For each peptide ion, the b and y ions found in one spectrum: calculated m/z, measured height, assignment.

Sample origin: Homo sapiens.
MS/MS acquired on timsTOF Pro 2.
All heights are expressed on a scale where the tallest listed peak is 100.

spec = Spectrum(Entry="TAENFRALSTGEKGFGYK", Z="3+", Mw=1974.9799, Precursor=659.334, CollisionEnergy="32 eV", peaks={
    310.176: (52, "y2+"),
    395.696: (66, "b7++"),
    414.716: (64, "y7++"),
    452.238: (41, "b8++"),
    493.751: (68, "y9++"),
    537.267: (66, "y10++"),
    571.287: (71, "y5+"),
    629.327: (60, "y12++"),
    699.382: (34, "y6+"),
    707.378: (66, "y13++"),
    719.347: (44, "b6+"),
    731.868: (41, "b14++"),
    780.912: (42, "y14++"),
    790.384: (57, "b7+"),
    828.425: (79, "y7+"),
    837.934: (67, "y15++"),
    885.446: (66, "y8+"),
    902.455: (100, "y16++"),
    903.468: (70, "b8+"),
    915.444: (11, "b17++"),
    937.973: (42, "y17++"),
    986.494: (23, "y9+"),
    990.500: (54, "b9+"),
    1073.526: (35, "y10+"),
    1148.569: (6, "b11+"),
    1277.612: (22, "b12+")
})

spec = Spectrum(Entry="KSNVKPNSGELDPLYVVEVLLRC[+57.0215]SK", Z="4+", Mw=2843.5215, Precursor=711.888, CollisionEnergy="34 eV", peaks={
    234.145: (69, "y2+"),
    394.175: (100, "y3+"),
    429.246: (82, "b4+"),
    502.781: (67, "y8++"),
    521.270: (54, "b10++"),
    550.277: (50, "y4+"),
    557.341: (56, "b5+"),
    577.812: (84, "b11++"),
    601.850: (78, "y10++"),
    635.325: (91, "b12++"),
    654.393: (55, "b6+"),
    663.361: (51, "y5+"),
    683.382: (56, "y11++"),
    683.852: (62, "b13++"),
    740.394: (70, "b14++"),
    768.436: (61, "b7+"),
    776.445: (32, "y6+"),
    788.450: (100, "y13++"),
    821.925: (63, "b15++"),
    845.963: (95, "y14++"),
    871.460: (85, "b16++"),
    875.513: (34, "y7+"),
    902.505: (6, "y15++"),
    985.515: (18, "b18++"),
    1004.556: (29, "y8+"),
    1041.532: (58, "b10+"),
    1103.624: (59, "y9+"),
    1144.601: (51, "y20++"),
    1202.693: (17, "y10+"),
    1269.643: (35, "b12+")
})

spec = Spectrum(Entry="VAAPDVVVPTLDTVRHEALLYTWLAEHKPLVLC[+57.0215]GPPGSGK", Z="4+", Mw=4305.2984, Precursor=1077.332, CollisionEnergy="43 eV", peaks={
    339.203: (49, "b4+"),
    454.230: (41, "b5+"),
    542.293: (100, "y6+"),
    553.298: (86, "b6+"),
    599.315: (20, "y7+"),
    652.366: (58, "b7+"),
    751.435: (38, "b8+"),
    759.345: (24, "y8+"),
    872.429: (34, "y9+"),
    880.480: (39, "y17++"),
    900.486: (38, "b17++"),
    949.535: (77, "b10+"),
    1049.089: (45, "b20++"),
    1105.575: (42, "y20++"),
    1130.620: (36, "b21++"),
    1177.646: (31, "b12+"),
    1181.635: (48, "y12+"),
    1330.726: (5, "b24++")
})

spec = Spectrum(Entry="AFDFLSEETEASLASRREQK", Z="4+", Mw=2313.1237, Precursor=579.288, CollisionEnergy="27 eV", peaks={
    334.140: (46, "b3+"),
    481.208: (35, "b4+"),
    537.804: (37, "y9++"),
    573.323: (41, "y10++"),
    594.292: (15, "b5+"),
    637.844: (79, "y11++"),
    681.324: (17, "b6+"),
    688.368: (100, "y12++"),
    752.889: (45, "y13++"),
    810.367: (15, "b7+"),
    817.411: (28, "y14++"),
    860.927: (45, "y15++"),
    917.469: (31, "y16++"),
    939.409: (30, "b8+"),
    991.003: (17, "y17++"),
    1040.457: (20, "b9+"),
    1048.516: (21, "y18++")
})